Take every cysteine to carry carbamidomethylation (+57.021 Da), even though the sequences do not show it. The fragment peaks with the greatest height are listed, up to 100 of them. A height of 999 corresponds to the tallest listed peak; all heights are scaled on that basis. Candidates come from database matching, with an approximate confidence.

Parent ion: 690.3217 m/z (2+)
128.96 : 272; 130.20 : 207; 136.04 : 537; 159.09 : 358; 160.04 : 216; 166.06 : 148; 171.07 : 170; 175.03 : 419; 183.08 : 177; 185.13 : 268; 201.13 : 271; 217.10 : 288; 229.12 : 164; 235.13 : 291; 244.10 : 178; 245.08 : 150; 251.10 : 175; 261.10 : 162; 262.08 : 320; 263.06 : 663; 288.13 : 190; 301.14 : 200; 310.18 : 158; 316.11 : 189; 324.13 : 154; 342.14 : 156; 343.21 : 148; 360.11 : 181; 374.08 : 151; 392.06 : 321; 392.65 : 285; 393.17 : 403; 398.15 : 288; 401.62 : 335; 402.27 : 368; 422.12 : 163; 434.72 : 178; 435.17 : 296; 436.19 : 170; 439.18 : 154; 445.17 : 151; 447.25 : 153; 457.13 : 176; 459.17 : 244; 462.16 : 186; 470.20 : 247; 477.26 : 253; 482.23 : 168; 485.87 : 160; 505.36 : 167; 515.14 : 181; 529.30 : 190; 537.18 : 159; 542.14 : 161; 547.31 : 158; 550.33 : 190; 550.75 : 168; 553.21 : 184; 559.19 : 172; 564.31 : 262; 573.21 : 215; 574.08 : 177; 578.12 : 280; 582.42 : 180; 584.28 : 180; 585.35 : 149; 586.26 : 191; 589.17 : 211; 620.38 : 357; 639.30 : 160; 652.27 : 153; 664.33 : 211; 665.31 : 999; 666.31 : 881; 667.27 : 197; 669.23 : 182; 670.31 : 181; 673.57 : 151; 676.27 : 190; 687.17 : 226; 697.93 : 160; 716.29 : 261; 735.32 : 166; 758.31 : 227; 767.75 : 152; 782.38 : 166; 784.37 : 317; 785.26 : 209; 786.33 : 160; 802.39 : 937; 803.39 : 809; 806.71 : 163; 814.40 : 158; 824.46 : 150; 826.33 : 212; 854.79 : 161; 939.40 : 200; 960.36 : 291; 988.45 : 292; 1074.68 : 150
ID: FDEWHTEFLR
Certainty: near certain, 99%
Not ruled out: n/a
Molecular formula: C65H86N16O18; Calculated monoisotopic mass: 1378.6306 Da; Precursor error: -1.3 ppm; Backbone bonds with an ion: 8 of 9; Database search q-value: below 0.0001; Protein: Uncharacterized protein (Tery_2341, Q112L3); Protein's organism: Trichodesmium erythraeum; Residues whose order the peaks leave open: F1-D2
Fragment matches:
175.03 y1
288.13 y2
435.17 y3
564.31 y4
665.31 y5
802.39 y6
401.62 y6++
988.45 y7
263.06 b2
392.06 b3
578.12 b4
374.08 b3-H2O
235.13 a2
159.09 imm. W

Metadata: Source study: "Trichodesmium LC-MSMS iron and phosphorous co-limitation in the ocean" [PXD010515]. Sample: Trichodesmium erythraeum IMS101. Sample details: strain: IMS101. Proteolysis: trypsin. Note that the instrument was Orbitrap Fusion. Fragments were measured at unit resolution, so match them within 0.5 m/z.